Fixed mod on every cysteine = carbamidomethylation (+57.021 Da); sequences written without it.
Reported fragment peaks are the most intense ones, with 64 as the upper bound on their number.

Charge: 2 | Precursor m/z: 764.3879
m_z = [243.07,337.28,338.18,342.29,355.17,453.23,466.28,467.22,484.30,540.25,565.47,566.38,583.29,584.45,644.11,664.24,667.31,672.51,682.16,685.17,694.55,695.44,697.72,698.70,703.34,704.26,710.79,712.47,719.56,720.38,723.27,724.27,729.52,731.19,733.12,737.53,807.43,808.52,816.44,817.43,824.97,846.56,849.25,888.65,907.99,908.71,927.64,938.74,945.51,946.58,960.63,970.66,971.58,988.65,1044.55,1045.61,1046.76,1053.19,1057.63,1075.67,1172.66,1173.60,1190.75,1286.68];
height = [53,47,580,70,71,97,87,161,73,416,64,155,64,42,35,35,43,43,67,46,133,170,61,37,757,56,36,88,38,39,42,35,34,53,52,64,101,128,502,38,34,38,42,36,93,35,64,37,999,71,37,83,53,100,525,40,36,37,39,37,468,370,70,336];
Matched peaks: y(7) 945.51; y(5) 703.34; y(2) 338.18; y(8) 1044.55; y(6) 816.44; b(10)-H2O 1172.66; y(4) 540.25; y(9) 1173.60; y(10) 1286.68; b(6)-NH3 695.44; b(4)-NH3 467.22; b(5)-NH3 566.38; b(6)-H2O 694.55; b(7)-NH3 808.52; b(7)-H2O 807.43; b(8) 988.65; y(3) 453.23; b(6) 712.47; b(4)-H2O 466.28; b(8)-H2O 970.66; b(4) 484.30; y(7) M+1 946.58; b(3) 355.17; b(10) 1190.75; b(5) 583.29; b(5)-H2O 565.47; y(5) M+1 704.26; b(3)-H2O 337.28; y(8) M+1 1045.61; b(9)-H2O 1057.63; y(6) M+1 817.43; b(9) 1075.67; a(8) 960.63
Best candidate: QLLEVELYSDYR
Match probability: 99%
Modifications: none
Error: -0.3 ppm

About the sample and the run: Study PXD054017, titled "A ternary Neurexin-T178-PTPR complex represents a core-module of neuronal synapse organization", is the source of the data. Organisms in this study: Mus musculus and Rattus norvegicus. Recorded for this sample: material: brain membrane fraction; treatment: affinity purification with anti-NXPH3; method: Orbitrap Elite, CID top10. Proteolytic enzyme: trypsin. The method of fragmentation was CID. Low-resolution MS/MS; allow 0.5 m/z on fragment masses.